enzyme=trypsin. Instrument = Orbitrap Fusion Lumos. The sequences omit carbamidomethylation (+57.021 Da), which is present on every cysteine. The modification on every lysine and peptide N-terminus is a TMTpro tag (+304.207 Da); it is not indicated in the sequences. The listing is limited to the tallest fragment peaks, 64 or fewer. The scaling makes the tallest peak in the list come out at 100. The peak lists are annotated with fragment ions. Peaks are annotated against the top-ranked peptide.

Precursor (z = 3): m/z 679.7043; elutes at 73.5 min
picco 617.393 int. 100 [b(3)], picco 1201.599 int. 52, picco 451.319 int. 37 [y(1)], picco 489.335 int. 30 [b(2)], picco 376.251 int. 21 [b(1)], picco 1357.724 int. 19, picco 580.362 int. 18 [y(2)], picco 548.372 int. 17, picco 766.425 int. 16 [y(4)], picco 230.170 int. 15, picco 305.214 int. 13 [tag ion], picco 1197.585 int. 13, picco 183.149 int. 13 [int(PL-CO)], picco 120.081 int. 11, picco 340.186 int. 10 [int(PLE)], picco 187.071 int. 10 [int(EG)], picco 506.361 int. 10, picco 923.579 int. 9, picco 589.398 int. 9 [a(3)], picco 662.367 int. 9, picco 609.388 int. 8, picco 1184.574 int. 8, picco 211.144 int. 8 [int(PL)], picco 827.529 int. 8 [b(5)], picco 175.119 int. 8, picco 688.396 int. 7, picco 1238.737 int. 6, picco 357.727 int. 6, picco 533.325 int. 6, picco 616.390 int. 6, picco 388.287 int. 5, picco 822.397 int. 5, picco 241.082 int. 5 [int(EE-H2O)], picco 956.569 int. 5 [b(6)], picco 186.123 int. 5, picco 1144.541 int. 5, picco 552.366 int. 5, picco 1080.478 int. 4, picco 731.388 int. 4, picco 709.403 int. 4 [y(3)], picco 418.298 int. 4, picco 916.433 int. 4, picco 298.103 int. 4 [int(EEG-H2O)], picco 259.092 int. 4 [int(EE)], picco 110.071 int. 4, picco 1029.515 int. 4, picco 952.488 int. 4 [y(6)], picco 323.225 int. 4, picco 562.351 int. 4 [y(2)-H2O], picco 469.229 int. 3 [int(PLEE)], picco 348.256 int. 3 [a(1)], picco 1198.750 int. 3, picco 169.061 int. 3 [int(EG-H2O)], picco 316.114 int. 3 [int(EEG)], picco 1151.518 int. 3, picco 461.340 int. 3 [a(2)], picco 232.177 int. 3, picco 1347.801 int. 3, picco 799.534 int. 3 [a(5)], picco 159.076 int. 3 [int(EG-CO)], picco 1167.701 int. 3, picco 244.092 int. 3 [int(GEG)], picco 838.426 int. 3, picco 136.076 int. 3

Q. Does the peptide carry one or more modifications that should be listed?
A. No.

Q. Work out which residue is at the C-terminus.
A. The residue is lysine (K).

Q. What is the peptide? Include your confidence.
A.
1) ALQPLEEGEGEEK	0.99

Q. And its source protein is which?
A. Major vault protein (Mvp, Q9EQK5), residues 336 to 348.

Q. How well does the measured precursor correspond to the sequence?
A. Error -0.6 ppm vs. calculated m/z 679.7047.

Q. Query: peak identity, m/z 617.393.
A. Identity of m/z 617.393: b(3) - the first 3 residues (ALQ), charge 1+.

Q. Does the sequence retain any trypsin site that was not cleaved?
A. None were missed.